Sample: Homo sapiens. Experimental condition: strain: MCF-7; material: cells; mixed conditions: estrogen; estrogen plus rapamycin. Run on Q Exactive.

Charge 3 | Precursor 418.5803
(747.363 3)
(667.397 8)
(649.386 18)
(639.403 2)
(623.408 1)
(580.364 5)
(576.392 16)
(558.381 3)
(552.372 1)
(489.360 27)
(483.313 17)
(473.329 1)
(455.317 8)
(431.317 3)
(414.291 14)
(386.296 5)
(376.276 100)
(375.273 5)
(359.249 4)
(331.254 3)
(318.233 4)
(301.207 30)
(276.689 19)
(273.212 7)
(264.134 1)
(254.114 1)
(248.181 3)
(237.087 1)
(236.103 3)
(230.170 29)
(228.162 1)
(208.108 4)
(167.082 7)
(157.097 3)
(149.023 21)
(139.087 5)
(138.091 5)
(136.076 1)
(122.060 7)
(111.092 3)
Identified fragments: whole tag (230.17) | a1 (273.21) | b1 (301.21) | y1-NH3 (359.25) | y1 (376.28) | a2 (386.30) | b2 (414.29) | b3-H3PO4 (483.31) | y2 (489.36) | y3-H2O (558.38) | y3 (576.39) | b4-H3PO4 (580.36) | b5-H3PO4 (667.40) | b5-H2O (747.36)
Proposed sequence: (+229.16)-AIS(+79.97)PSIK(+229.16) (uncertain); alternatively (+229.16)-ALS(+79.97)PSLK(+229.16) (uncertain)
Leucine and isoleucine cannot be told apart here.